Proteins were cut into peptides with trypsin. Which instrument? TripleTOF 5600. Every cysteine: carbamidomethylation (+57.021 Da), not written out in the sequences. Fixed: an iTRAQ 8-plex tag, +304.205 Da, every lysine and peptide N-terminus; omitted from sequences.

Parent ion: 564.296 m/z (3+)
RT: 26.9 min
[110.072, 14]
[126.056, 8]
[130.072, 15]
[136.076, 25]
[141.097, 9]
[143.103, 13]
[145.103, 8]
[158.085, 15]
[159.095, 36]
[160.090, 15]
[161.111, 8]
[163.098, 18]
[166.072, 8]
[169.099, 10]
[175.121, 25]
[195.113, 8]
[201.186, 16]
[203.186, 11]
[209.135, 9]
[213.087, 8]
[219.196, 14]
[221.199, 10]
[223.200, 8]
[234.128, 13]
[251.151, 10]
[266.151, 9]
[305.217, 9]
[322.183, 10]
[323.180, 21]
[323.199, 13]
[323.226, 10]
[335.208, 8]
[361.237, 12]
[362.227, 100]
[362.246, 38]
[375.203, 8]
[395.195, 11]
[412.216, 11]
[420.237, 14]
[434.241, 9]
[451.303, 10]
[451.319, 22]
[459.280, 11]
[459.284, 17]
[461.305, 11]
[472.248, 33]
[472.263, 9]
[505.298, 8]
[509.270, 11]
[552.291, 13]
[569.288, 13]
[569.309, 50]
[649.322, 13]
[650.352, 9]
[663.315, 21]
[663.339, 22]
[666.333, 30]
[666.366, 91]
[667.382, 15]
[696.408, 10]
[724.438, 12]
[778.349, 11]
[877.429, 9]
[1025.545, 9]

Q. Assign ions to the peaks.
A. 175.121 (y1) | 375.203 (y3) | 472.248 (y4) | 569.309 (y5) | 666.366 (y6) | 459.284 (b2) | 724.438 (b5) | 1025.545 (b7) | 552.291 (y5-NH3) | 266.151 (int(PPA)) | 395.195 (int(PPAE)) | 159.095 (imm. W) | 305.217 (whole tag)

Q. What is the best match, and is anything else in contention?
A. {"GPPPAWDPPPAER": "99%"}

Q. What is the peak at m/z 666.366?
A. mz=666.366; ion=y6; description=the last 6 residues (PPPAER), charge 1+

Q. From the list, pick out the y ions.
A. y1, y3, y4, y5 and y6.

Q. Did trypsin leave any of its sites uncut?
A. No, none.